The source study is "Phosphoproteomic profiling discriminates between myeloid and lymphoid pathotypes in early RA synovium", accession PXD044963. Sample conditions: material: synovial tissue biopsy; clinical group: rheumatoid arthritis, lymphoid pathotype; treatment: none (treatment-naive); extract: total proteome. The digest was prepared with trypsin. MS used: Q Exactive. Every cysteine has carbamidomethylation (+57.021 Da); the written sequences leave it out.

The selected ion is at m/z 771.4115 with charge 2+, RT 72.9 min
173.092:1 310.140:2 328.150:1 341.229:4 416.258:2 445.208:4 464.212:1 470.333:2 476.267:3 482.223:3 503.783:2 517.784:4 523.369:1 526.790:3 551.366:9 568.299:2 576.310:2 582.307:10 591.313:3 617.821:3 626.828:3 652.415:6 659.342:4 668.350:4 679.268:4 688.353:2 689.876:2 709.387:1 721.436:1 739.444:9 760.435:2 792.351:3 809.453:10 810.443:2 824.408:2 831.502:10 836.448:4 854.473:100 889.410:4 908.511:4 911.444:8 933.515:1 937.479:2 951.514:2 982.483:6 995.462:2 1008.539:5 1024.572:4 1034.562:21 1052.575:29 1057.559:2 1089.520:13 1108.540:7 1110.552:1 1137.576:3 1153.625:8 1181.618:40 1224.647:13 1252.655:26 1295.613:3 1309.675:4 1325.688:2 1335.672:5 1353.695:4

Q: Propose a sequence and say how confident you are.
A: RLAPITSDPTEATAV
Conf.: 99%

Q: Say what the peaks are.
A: int. AT 173.092 | int. PTE-H2O 310.140 | int. PTE 328.150 | b3 341.229 | b9++ 476.267 | b10-H2O++ 517.784 | a5 523.369 | b10++ 526.790 | b5 551.366 | b11-H2O++ 582.307 | b11++ 591.313 | b12-H2O++ 617.821 | b12++ 626.828 | b6 652.415 | b13-H2O++ 668.350 | y7 688.353 | b7-H2O 721.436 | b7 739.444 | b8 854.473 | b9-H2O 933.515 | a10 1024.572 | b10-H2O 1034.562 | b10 1052.575 | a11 1153.625 | b11 1181.618 | b12 1252.655 | b13 1353.695

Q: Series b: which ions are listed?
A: b3, b5, b6, b7, b8, b9, b10, b11, b12 and b13.

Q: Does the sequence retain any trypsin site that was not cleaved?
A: Missed sites: 1, after R1.